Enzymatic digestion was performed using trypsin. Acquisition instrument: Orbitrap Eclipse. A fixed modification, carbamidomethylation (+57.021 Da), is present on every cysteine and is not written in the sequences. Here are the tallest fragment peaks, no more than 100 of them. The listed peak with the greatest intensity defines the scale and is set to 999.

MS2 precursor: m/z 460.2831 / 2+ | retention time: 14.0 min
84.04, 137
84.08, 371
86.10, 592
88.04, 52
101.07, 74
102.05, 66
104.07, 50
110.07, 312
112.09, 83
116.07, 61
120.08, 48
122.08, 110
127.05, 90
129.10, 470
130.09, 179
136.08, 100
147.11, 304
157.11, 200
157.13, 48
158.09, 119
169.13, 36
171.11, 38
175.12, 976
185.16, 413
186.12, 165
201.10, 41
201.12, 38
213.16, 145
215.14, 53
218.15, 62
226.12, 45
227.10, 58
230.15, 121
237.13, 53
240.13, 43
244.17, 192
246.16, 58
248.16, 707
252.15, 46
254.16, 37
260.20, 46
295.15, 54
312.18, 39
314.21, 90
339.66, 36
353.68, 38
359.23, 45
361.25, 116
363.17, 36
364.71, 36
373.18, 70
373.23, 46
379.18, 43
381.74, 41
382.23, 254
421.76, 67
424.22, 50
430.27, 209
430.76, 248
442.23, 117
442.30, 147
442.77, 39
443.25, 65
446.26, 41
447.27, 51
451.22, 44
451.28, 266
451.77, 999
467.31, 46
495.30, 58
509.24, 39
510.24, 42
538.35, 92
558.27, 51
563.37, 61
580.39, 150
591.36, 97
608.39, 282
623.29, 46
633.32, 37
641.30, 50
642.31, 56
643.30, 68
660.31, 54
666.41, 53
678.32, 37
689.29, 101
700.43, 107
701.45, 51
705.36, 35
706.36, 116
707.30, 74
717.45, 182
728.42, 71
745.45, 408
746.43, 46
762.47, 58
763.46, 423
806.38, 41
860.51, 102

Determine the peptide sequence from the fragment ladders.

With a charge of 2+, the precursor at m/z 460.2831 amounts to 918.552 Da as a neutral molecule.

y series, reading in from the C-terminus, initial value water plus a proton (19.018):
y1 175.12: +156.10 = R
y2 312.18: +137.06 = H
y4 538.35: +226.17 = a gap consistent with L/I + L/I
y5 666.41: +128.06 = Q
y6 763.46: +97.05 = P
From the last y ion up to MH+: 156.10 = R

b-ion series, N-terminus onward, starting at 1.007 (a proton):
b2 254.16: +253.15 = perhaps P + R (order unknown)
b4 495.30: +241.14 = perhaps L/I + Q (order unknown)
b5 608.39: +113.09 = L/I
b6 745.45: +137.06 = H
Taking water and the last b ion from MH+ leaves 156.10 = R

Between the cleavages of b 495.30 and y 538.35, by the precursor mass: 113.08 = L/I

Calculated mass 918.551 Da; matched peptide RPQLLHR. The mass differences alone cannot distinguish L from I.

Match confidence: 0.99
Peaks accounted for: 175.12 y1; 312.18 y2; 538.35 y4; 666.41 y5; 763.46 y6; 382.23 y6(2+); 254.16 b2; 495.30 b4; 608.39 b5; 745.45 b6; 373.23 b6(2+); 157.11 y1-H2O; 158.09 y1-NH3; 295.15 y2-NH3; 746.43 y6-NH3; 237.13 b2-NH3; 591.36 b5-NH3; 728.42 b6-NH3; 364.71 b6-NH3(2+); 467.31 a4; 580.39 a5; 717.45 a6; 451.28 precursor-H2O(2+); 451.77 precursor-NH3(2+); 226.12 internal PQ; 84.04 imm(Q-NH3); 86.10 imm(L/I); 101.07 imm(Q); 110.07 imm(H); 112.09 imm(R-NH3)